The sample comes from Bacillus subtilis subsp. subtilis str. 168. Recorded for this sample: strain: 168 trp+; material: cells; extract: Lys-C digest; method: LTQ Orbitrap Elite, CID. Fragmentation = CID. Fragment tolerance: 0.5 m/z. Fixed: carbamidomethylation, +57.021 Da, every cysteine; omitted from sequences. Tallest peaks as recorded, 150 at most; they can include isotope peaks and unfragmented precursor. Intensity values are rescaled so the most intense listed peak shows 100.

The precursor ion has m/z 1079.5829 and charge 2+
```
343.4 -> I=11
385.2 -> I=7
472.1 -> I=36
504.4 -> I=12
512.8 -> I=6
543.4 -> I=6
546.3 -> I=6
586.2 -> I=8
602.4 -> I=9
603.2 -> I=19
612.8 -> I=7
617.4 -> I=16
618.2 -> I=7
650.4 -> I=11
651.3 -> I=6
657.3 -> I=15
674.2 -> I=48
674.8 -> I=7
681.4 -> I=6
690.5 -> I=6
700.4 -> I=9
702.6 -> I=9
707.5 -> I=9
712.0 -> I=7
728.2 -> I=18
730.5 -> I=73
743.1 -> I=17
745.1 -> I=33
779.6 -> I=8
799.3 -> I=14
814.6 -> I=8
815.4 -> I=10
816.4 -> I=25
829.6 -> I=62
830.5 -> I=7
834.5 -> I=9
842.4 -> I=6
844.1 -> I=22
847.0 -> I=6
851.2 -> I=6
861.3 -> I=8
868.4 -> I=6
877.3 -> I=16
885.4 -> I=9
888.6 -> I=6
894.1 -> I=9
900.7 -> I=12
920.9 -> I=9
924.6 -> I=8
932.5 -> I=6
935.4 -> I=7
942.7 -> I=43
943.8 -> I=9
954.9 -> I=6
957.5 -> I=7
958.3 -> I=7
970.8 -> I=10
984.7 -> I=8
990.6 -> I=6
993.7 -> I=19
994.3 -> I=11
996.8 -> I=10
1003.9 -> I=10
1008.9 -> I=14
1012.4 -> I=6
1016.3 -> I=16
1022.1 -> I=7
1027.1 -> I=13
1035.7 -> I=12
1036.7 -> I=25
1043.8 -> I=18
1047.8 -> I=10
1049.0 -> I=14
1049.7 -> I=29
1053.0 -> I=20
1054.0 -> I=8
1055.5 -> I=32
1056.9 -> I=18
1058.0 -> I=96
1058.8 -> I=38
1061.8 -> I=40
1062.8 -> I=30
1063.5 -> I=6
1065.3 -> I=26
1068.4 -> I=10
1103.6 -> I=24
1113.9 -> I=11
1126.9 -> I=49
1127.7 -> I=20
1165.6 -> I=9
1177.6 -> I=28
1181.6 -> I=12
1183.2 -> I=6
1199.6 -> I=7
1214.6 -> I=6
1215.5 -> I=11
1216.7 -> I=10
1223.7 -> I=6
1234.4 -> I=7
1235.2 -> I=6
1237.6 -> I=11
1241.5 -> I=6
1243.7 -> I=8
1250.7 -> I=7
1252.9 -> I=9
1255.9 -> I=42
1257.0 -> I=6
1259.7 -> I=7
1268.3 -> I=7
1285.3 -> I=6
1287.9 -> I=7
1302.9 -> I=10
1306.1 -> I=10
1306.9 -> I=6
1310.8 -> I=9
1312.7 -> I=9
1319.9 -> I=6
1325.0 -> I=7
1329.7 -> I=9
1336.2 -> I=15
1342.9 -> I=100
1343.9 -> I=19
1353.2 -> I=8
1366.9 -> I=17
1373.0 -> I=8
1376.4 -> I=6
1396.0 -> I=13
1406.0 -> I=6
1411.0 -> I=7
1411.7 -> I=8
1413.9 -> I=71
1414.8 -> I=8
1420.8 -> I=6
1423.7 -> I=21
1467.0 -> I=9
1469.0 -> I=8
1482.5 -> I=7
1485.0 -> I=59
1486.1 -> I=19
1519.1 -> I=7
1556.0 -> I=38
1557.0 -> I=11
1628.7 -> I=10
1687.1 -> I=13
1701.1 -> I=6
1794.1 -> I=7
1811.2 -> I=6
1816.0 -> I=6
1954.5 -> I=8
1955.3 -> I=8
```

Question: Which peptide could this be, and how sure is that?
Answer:
1. [+43.0058]-EAVEMAAASEALIVLLRGSGK (confidence 0.85)

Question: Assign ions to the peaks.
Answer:
343.4: b3
472.1: b4
504.4: y5
603.2: b5
617.4: y6
618.2: y6 iso1
674.2: b6
707.5: y14++
730.5: y7
743.1: y15++
745.1: b7
816.4: b8
829.6: y8
830.5: y8 iso1
844.1: y17++
885.4: b9-H2O
924.6: y9-H2O
942.7: y9
943.8: y9 iso1
958.3: y19++
993.7: y20++
1055.5: y10
1103.6: b11
1126.9: y11
1127.7: y11 iso1
1255.9: y12
1257.0: y12 iso1
1325.0: y13-H2O
1329.7: b13
1342.9: y13
1343.9: y13 iso1
1396.0: y14-H2O
1413.9: y14
1414.8: y14 iso1
1467.0: y15-H2O
1485.0: y15
1486.1: y15 iso1
1556.0: y16
1557.0: y16 iso1
1687.1: y17
1794.1: b17-NH3
1811.2: b17
1816.0: y18

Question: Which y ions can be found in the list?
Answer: y5, y6, y7, y8, y9, y10, y11, y12, y13, y14, y15, y16, y17, y18, y19 and y20.

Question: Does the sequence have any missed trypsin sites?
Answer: Total missed: 1 (after R17).

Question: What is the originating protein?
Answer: Putative enoyl-CoA hydratase/isomerase YhaR (yhaR, O07533), residues 36 to 56.